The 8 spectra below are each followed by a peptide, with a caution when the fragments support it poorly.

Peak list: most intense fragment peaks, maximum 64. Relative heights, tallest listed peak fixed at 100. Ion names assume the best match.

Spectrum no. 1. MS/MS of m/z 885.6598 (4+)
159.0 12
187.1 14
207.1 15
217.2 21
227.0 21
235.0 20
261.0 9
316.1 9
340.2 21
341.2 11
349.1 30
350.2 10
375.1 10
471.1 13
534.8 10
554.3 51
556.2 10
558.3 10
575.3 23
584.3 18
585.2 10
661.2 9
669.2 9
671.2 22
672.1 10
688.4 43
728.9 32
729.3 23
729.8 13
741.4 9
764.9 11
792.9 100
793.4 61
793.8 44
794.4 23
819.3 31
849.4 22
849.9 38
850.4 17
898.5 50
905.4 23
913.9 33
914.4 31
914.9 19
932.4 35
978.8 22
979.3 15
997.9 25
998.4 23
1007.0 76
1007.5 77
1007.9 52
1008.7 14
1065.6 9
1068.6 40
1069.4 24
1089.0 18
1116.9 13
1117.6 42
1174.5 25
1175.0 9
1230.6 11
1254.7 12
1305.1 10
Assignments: y4 (554.3), y8 (898.5), y10 +AV (1068.6), y10^2 (534.8), y11^2 +V (584.3), y12 +S (1254.7), y14^2 +SD (728.9), y16^2 +GA (792.9), y17^2 +L (849.9), y18^2 +E (913.9), y21^2 +YGE (1089.0), y23^2 +N(deam)G (1175.0), b2 +YA (235.0), b3 +N (349.1), b5 +PE (575.3), b6 +I (688.4), b7 +M (819.3), b8 +I (932.4), b2-H2O (217.2), b5-NH3 (558.3), a2 (207.1), y19^2 or b17^2 (978.8), y20^2 or b18^2 (1007.0), b3 13C (350.2), y10 13C (1069.4)
First choice: YANPEIMIMEN(deam)GYGEELGASDSVAVGTADHNRK
Assignment confidence: very low, 20%
Other contenders: YANPEIMIMENGYGEELGASDSVAVGTADHNRK as its M+1 isotope (very low, 15%); something unlisted (medium, 65%)
A deamidated peptide is hard to tell from a heavier isotope of the unmodified one.

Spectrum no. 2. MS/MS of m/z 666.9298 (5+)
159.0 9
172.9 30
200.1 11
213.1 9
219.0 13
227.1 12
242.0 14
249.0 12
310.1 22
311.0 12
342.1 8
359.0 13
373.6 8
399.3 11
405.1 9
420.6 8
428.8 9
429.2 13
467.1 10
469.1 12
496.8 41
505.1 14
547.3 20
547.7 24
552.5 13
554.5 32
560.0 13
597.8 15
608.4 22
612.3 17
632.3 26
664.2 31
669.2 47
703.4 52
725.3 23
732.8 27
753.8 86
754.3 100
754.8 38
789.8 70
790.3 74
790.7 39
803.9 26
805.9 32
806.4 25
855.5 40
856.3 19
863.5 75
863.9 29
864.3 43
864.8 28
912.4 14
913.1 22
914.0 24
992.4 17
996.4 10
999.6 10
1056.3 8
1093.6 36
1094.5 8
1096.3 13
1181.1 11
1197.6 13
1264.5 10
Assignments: y4 (552.5), y7 +GMD (855.5), y8 +H (992.4), y8^2 (496.8), y9 +T (1093.6), y9^2 (547.3), y11^2 +GI (632.3), y14^2 +TAA (754.3), y15^2 +V (803.9), b2 +DP (213.1), b10^2 (612.3), b11^2 +L (669.2), b12^2 +L (725.3), b13^2 +E (790.3), b14^2 +F (863.5), b15^2 +V (913.1), b28-H2O^3 (1056.3), y2 or b3-H2O (310.1), y19^3 or y13^2 (703.4), y9 13C (1094.5)
First choice: DPN(deam)EKRDHMVLLEFVTAAGITHGMDELYK
Assignment confidence: fairly high, 85%
Other contenders: something unlisted (very low, 15%)
Modifications: deamidation on N3; Molecular formula: C146H228N38O47S2; Organism: Aequorea victoria

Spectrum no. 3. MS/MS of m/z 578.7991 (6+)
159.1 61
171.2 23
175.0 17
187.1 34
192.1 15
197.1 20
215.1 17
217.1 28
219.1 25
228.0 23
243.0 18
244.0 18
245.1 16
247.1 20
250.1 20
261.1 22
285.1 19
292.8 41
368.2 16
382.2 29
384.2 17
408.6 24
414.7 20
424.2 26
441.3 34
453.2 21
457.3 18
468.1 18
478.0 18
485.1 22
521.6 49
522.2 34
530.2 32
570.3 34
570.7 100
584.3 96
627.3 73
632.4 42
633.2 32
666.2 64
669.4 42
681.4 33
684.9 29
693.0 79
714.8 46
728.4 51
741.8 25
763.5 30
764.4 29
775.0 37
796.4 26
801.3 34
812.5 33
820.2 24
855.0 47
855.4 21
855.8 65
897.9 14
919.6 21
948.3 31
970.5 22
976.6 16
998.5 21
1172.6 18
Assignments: y1 +R (175.0), y5 (584.3), y5^2 (292.8), y7 +PD (796.4), y14^2 (855.0), y16^2 +SV (948.3), y16^3 (632.4), y17^2 +T (998.5), y17^3 (666.2), y19^3 +YY (775.0), b7 (763.5), b9 +VG (919.6)
First choice: LKASTDFVGLNYYTSVFSNH(cam)LEKPDPSKPR
Assignment confidence: very low, 15%
Other contenders: LKASTDFVGLNYYTSVFSNHLEK(cam)PDPSKPR (very low, 15%); something unlisted (medium, 70%)
Same sequence; the site is what is uncertain.

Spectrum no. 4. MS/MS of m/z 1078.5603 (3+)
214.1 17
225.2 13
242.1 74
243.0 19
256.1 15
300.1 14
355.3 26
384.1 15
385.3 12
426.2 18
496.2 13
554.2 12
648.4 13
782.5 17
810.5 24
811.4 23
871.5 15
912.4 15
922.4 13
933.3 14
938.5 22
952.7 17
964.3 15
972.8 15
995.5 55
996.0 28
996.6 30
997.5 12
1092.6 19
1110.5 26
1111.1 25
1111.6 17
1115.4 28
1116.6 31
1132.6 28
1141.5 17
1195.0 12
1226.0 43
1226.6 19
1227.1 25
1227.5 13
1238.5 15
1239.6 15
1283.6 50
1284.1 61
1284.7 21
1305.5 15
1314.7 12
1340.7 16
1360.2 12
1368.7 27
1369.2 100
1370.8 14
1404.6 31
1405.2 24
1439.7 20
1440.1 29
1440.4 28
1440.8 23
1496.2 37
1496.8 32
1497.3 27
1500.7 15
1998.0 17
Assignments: y3 +PLR (385.3), y7 (810.5), y8 +Q (938.5), y9 +G (995.5), y10 +N(deam) (1110.5), y13 +YVK (1500.7), y19^2 (1141.5), y21^2 +GI (1226.0), y22^2 +D (1283.6), y24^2 +GI (1368.7), y25^2 +A (1404.6), y26^2 +A (1440.1), y27^2 +L (1496.2), b2 +IQ (242.1), b3 +L (355.3), b4 +A (426.2), b6 +AG (554.2), b8 +ID (782.5), b10 +GI (952.7), y10-H2O (1092.6), b2-NH3 (225.2)
First choice: IQLAAGIDGIQYVQFDYVKN(deam)GQPEQAPLR as its M+1 isotope
Assignment confidence: fairly high, 85%
Other contenders: something unlisted (very low, 15%)
Modifications: deamidation on N20; Molecular formula: C146H226N38O45

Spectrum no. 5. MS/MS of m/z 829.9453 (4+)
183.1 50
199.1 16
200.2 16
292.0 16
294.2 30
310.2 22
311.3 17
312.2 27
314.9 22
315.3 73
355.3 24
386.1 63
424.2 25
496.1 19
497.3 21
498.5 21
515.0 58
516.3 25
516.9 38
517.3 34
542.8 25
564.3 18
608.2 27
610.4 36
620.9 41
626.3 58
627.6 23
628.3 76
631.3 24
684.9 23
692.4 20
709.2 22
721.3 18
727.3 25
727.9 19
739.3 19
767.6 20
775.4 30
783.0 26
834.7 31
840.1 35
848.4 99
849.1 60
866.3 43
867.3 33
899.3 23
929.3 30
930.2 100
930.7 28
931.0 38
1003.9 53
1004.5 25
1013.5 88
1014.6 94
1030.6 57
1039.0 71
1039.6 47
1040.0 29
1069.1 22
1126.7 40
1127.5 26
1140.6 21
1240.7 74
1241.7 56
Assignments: y3 +PAK (315.3), y6 +PLT (626.3), y7 +T (727.3), y10 +TTT (1030.6), y12 +PL (1240.7), b3 +KII (355.3), b12 (1140.6), b13^2 +L (627.6), b14^2 +N (684.9), b15^2 +S (727.9), b18^2 +LGA (848.4), b19^2 +Y (930.2), b20^2 +F (1003.9), b21^2 +A (1039.0), b16-H2O^2 (775.4), y12 13C (1241.7)
First choice: KIIGFHGSAGGN(deam)LNSLGAYFAPLTTTTPLTPAK
Assignment confidence: medium, 75%
Other contenders: KIIGFHGSAGGNLN(deam)SLGAYFAPLTTTTPLTPAK (very low, 10%); something unlisted (very low, 15%)
Same sequence; the site is what is uncertain.

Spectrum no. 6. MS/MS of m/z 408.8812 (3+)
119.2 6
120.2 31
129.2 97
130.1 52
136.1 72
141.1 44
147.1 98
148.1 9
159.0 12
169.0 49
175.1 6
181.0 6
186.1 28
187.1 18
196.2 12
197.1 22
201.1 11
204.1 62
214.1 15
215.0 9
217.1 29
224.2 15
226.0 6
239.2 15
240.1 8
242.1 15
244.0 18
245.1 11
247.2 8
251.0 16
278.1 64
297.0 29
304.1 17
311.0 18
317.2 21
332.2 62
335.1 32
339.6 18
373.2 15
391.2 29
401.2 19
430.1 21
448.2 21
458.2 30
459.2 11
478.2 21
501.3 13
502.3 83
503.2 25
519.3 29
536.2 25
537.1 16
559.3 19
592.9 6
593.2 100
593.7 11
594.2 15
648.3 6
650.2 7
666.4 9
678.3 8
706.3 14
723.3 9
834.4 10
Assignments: none
First choice: no reliable match

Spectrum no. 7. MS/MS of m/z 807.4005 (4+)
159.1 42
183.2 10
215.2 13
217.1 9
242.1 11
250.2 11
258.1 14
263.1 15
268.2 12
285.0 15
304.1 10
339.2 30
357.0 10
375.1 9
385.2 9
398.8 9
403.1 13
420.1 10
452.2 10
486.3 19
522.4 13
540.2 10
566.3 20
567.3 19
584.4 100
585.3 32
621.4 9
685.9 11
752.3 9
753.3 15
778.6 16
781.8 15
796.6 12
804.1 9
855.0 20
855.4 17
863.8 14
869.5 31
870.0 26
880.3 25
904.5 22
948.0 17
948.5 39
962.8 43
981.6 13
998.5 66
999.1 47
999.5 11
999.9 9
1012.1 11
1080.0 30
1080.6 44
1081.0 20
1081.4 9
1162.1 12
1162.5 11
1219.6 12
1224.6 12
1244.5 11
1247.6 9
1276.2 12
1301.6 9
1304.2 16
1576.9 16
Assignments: y5 (584.4), y7 +PD (796.6), y7^2 (398.8), y8 +K(cam) (981.6), y14^2 (855.0), y15^2 +V (904.5), y16^2 +S (948.5), y17^2 +T (998.5), y18^2 +Y (1080.0), y22^3 (869.5), b2 +AS (159.1), b4 +TD (375.1), b5 +F (522.4), b6 +V (621.4), y5-H2O (566.3), b3-H2O (242.1), b4-H2O (357.0), y5 13C (585.3)
First choice: ASTDFVGLNYYTSVFSNHLEK(cam)PDPSKPR
Assignment confidence: very low, 35%
Other contenders: something unlisted (medium, 65%)

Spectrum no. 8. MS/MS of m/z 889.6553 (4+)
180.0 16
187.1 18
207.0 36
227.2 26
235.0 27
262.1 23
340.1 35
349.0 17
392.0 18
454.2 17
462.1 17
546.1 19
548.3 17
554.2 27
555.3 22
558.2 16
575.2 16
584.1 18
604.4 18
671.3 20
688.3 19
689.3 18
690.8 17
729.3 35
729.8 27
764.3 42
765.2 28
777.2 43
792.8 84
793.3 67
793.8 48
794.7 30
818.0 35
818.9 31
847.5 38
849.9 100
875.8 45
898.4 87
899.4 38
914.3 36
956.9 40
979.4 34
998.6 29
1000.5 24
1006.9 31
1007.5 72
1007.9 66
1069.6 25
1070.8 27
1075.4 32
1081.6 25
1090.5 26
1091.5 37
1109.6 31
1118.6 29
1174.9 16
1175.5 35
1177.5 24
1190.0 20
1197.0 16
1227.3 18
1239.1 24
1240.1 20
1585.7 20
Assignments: y9 (998.6), y10 +A (1069.6), y16 (1585.7), y16^2 (793.3), y17^2 +L (849.9), y18^2 +E (914.3), y19^2 +E (979.4), y20^2 +G (1007.5), y23^2 +NGY (1174.9), y24^2 +E (1239.1), y25^3 +M(ox) (875.8), y27^3 +MI (956.9), b2 +YA (235.0), b3 +N (349.0), b5 +PE (575.2), b6 +I (688.3), b5-NH3 (558.2), b6-NH3 (671.3), a2 (207.0)
First choice: YANPEIMIM(ox)ENGYGEELGASDSVAVGTADHN(deam)RK
Assignment confidence: low, 50%
Other contenders: something unlisted (low, 50%)

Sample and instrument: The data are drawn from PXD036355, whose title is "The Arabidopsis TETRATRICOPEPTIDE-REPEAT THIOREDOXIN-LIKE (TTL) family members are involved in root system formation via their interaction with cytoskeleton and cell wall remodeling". The biological source of the sample is Arabidopsis thaliana. The study examines how TTL3 and related TTL family members in Arabidopsis control lateral root formation, brassinosteroid response and cell wall properties. For proteomics, TTL3-GFP complexes were immunoprecipitated from seedlings and compared with free GFP controls to identify interacting proteins. Digestion was done with trypsin. Run on Orbitrap Fusion. Fragment m/z values are accurate only to about 0.5.